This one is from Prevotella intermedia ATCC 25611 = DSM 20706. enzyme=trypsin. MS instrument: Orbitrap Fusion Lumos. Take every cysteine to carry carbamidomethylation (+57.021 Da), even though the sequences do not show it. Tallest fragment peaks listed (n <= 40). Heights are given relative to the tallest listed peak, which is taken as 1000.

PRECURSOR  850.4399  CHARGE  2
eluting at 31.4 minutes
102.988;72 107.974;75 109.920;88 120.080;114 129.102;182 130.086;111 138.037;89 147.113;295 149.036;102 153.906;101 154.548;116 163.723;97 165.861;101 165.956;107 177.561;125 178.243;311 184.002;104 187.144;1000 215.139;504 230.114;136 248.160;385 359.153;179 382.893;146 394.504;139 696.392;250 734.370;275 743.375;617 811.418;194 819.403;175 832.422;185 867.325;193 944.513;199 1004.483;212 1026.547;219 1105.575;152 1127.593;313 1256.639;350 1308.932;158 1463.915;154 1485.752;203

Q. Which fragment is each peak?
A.
| m/z | ion |
|---|---|
| 120.08 | imm. F |
| 129.10 | y1-H2O |
| 130.09 | y1-NH3 |
| 147.11 | y1 |
| 187.14 | a2 |
| 215.14 | b2 |
| 230.11 | TQ internal |
| 248.16 | y2 |
| 359.15 | TQE internal |
| 696.39 | y6 |
| 734.37 | y13-H2O(2+) |
| 743.38 | y13(2+) |
| 811.42 | y7 |
| 1004.48 | b9 |
| 1026.55 | y9 |
| 1127.59 | y10 |
| 1256.64 | y11 |
| 1485.75 | y13 |

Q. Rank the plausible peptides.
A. TITQETSKDLSTFTK (firm, 99%)